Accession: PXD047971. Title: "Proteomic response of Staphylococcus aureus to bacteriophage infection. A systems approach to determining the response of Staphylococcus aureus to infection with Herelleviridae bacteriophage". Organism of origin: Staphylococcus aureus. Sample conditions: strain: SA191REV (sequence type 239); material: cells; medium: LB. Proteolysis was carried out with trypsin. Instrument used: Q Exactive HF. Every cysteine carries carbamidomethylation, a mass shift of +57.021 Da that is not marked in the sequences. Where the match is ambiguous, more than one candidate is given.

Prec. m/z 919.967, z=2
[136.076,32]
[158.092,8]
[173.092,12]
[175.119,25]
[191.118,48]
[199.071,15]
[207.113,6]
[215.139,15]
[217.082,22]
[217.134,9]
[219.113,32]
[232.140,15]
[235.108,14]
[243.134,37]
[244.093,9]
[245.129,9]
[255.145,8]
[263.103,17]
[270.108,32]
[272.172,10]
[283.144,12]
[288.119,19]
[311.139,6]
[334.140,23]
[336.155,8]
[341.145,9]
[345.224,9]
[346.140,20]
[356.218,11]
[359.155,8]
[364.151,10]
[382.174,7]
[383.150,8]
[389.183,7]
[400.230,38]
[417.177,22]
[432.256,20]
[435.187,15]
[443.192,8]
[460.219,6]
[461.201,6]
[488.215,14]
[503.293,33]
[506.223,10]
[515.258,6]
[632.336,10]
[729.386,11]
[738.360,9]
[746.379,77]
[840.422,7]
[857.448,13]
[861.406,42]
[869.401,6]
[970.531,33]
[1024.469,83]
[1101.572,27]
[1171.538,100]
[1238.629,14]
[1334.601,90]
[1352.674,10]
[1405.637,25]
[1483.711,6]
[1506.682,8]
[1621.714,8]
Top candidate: LEIMNHMLQTIDQPR (prob. 99%)
Elemental formula: C78H131N23O24S2; Calculated mass: 1837.9179 Da; Explained intensity: 25%; Cleavages seen: 12 of 14; Precursor neutral mass: 1837.919 Da
Peaks accounted for:
m/z 158.092: y1-NH3
m/z 175.119: y1
m/z 215.139: a2
m/z 243.134: b2
m/z 255.145: y2-NH3
m/z 272.172: y2
m/z 341.145: internal DQP
m/z 356.218: b3
m/z 383.150: internal MNH
m/z 400.230: y3
m/z 488.215: internal EIMN
m/z 515.258: y4
m/z 729.386: y6
m/z 738.360: b6
m/z 840.422: y7-NH3
m/z 857.448: y7
m/z 869.401: b7
m/z 970.531: y8
m/z 1101.572: y9
m/z 1238.629: y10
m/z 1352.674: y11
m/z 1483.711: y12
Probable co-eluting peptide: AFDTAYFYDNEASLGR (2+, m/z 920.41): b2 219.113, y2 232.140, b3 334.140, y3 345.224, y4 432.256, b4 435.187, y5 503.293, b5 506.223, y6 632.336, y7 746.379, y8 861.406, y9 1024.469, y10 1171.538, y11 1334.601, y12 1405.637, y13 1506.682, y14 1621.714